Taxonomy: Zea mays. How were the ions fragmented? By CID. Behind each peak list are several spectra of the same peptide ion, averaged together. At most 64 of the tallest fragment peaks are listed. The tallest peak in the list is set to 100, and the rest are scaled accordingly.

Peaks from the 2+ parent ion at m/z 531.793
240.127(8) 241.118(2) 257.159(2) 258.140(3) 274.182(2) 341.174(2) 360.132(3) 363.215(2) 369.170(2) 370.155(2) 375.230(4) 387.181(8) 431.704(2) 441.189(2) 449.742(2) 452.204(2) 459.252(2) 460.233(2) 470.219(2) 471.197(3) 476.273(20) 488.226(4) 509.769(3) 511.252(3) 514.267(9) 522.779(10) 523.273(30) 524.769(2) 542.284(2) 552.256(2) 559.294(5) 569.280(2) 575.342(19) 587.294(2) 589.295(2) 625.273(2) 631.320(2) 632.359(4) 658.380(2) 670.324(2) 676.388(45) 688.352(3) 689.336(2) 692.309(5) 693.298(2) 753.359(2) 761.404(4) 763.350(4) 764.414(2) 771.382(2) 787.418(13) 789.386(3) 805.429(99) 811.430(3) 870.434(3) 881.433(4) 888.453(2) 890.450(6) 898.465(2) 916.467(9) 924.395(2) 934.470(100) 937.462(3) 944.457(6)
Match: KEETVTTVR, 0.99
Modifications: none | Molecular formula: C44H79N13O17 | Bonds covered: 8 of 8
Peak assignments:
b2-H2O 240.127
y2-NH3 257.159
b2 258.140
y2 274.182
int EET 360.132
b3-H2O 369.170
b3-NH3 370.155
y3 375.230
b3 387.181
y4-NH3 459.252
a4 460.233
b4-H2O 470.219
b4-NH3 471.197
y4 476.273
b4 488.226
p-H2O 2+ 522.779
p-NH3 2+ 523.273
a5 559.294
b5-H2O 569.280
y5 575.342
b5 587.294
y6-H2O 658.380
b6-H2O 670.324
y6 676.388
b7-H2O 771.382
y7-H2O 787.418
b7 789.386
y7 805.429
b8 888.453
y8 934.470